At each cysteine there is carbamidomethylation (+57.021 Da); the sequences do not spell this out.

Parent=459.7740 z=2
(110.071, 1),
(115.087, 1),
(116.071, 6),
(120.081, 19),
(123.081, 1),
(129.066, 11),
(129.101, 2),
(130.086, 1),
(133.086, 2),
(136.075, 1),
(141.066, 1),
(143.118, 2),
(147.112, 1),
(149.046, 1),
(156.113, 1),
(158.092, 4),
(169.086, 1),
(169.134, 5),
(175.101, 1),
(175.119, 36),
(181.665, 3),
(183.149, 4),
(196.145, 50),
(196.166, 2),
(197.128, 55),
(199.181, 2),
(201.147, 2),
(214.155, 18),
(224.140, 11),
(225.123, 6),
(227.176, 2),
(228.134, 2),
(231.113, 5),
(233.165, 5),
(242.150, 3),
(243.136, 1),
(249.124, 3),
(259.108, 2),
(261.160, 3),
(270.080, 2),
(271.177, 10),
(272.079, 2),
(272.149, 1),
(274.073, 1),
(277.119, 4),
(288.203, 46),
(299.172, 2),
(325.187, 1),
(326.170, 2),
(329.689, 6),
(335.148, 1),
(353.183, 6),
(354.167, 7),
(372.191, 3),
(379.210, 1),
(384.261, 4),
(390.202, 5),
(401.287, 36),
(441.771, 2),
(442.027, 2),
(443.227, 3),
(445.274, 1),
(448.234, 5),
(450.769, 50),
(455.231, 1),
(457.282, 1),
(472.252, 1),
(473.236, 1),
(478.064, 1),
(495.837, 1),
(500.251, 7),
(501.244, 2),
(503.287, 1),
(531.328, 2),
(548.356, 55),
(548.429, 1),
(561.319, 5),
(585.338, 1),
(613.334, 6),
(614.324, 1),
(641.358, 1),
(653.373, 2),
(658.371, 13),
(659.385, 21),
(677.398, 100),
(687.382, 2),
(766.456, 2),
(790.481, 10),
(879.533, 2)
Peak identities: 175.119 y1 +R, 288.203 y2 +I, 401.287 y3 +L, 548.356 y4 +F, 677.398 y5 +E, 790.481 y6 +I, 242.150 b2 +QI, 158.092 y1-NH3, 271.177 y2-NH3, 384.261 y3-NH3, 531.328 y4-NH3, 659.385 y5-H2O, 224.140 b2-H2O, 225.123 b2-NH3, 353.183 b3-H2O, 354.167 b3-NH3, 500.251 b4-H2O, 613.334 b5-H2O, 614.324 b5-NH3, 214.155 a2, 450.769 precursor-H2O++, 199.181 internal LI-CO, 227.176 internal LI, 233.165 internal FL-CO, 243.136 internal IE, 249.124 internal EF-CO, 259.108 internal EF-H2O, 261.160 internal FL, 277.119 internal EF, 372.191 internal IEF-H2O, 390.202 internal IEF, 503.287 internal IEFL, 120.081 immonium F
Best candidate: QIEFLIR (0.99)
Formula: C43H71N11O11
Precursor mass error: -0.0 ppm
Cleavages seen: 6 of 6
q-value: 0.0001
Protein: Uncharacterized protein Rv1324 (Rv1324, P9WG61)
Species: Mycobacterium tuberculosis
Residues whose order the peaks leave open: none

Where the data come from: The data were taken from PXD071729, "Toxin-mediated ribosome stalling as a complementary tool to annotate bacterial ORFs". Taxonomy: Mycobacterium tuberculosis H37Rv. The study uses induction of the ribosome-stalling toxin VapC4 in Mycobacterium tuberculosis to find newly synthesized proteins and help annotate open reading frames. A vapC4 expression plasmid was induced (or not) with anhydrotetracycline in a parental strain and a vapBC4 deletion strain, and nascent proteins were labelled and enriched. Digestion of the proteins employed trypsin. Spectra were acquired on Orbitrap Eclipse.